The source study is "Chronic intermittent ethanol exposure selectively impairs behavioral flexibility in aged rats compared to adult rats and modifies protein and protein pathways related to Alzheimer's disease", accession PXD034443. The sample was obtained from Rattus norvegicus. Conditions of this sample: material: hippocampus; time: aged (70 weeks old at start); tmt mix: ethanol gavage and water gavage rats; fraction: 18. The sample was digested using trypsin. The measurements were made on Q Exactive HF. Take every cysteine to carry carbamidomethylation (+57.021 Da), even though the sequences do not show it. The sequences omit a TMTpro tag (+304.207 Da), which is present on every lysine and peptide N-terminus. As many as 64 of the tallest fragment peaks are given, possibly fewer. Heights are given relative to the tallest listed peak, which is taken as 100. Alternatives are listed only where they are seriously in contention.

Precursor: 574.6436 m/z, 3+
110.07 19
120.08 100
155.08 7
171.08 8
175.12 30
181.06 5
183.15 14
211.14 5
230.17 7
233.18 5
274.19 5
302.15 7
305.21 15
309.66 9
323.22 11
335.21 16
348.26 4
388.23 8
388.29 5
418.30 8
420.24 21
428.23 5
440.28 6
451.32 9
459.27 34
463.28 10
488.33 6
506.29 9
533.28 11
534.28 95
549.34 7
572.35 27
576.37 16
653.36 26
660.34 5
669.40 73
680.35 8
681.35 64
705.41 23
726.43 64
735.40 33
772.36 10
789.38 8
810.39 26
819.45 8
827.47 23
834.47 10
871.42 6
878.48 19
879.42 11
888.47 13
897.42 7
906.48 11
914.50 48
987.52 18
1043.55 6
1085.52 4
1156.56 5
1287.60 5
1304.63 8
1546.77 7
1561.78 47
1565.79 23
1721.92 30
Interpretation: LMADVVEEEARR
Estimated confidence: fairly confident
Competing matches: -
Modified residues: only the fixed ones
Monoisotopic mass: 1720.9103 Da
Backbone bonds with an ion: 7 of 11
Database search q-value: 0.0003
Measured neutral mass: 1720.909 Da
Order not shown by the fragments: A3-D4, E8-R11
Fragment annotation:
mz,ion
175.12,y1
305.21,whole tag
418.30,b1
549.34,b2
660.34,y5
735.40,b4
772.36,y6-NH3
789.38,y6
834.47,b5
871.42,y7-NH3
987.52,y8
1085.52,y9-NH3
1156.56,y10-NH3
1287.60,y11-NH3
1304.63,y11
1721.92,precursor
Apparently also in the isolation window: DNFESTGPLANVR (3+), giving y2 274.19, y3 388.23, y4 459.27, b2 534.28, y5 572.35, y6 669.40, b3 681.35, y7 726.43, b4 810.39, y8 827.47, b5 897.42, y9 914.50, y10 1043.55